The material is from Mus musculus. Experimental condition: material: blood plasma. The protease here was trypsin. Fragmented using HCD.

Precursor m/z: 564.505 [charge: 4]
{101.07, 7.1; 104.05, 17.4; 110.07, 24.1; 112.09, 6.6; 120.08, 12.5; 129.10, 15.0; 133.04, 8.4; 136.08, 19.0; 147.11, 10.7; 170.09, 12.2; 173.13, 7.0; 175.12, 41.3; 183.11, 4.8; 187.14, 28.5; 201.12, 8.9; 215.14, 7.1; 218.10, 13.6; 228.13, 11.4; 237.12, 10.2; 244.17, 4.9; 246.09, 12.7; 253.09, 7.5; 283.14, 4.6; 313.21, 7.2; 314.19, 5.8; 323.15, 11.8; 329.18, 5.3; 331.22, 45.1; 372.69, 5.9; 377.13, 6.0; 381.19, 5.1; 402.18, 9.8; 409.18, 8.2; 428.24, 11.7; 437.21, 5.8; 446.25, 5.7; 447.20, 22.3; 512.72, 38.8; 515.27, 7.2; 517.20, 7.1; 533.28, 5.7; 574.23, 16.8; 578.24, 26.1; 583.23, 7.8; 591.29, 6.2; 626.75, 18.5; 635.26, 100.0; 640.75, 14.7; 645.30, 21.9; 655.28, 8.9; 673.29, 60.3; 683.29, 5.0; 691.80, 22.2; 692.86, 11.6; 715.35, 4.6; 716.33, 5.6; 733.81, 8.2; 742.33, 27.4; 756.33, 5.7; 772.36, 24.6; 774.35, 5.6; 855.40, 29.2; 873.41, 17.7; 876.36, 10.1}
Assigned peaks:
y1 175.12
y2 331.22
y3 446.25
y4 533.28
y7^2 447.20
y8^2 512.72
y9^2 578.24
y10^2 635.26
y11^2 691.80
y12^2 742.33
b3 402.18
b4 517.20
b5 574.23
b6 673.29
b7 772.36
b8 873.41
b8^2 437.21
y2-H2O 313.21
y2-NH3 314.19
y3-H2O 428.24
y4-H2O 515.27
y5-NH3 645.30
y5-NH3^2 323.15
y6-H2O 715.35
y6-NH3 716.33
y7-NH3 876.36
y10-NH3^2 626.75
y11-NH3^2 683.29
y12-NH3^2 733.81
b6-H2O 655.28
b8-H2O 855.40
a2 237.12
internal VT-CO 173.13
internal VT-H2O 183.11
internal TI-CO 187.14
internal VT 201.12
internal TI 215.14
internal NM-CO 218.10
internal IN 228.13
internal NM 246.09
internal HD 253.09
internal TIN 329.18
internal NMM 377.13
internal HDGV 409.18
imm M 104.05
imm H 110.07
imm R-NH3 112.09
imm C(cam) 133.04
imm Y 136.08
Possible peptides:
- TYHDGVVTINMMC(+57.02)AESN(+0.98)RR (confident, 99%)
Formula: C91H147N29O32S3
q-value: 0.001
From protein: Complement factor D (Cfd, P03953)
Location: 184-202
Protein's organism: Mus musculus
Residues whose order the peaks leave open: T1-H3, C13-E15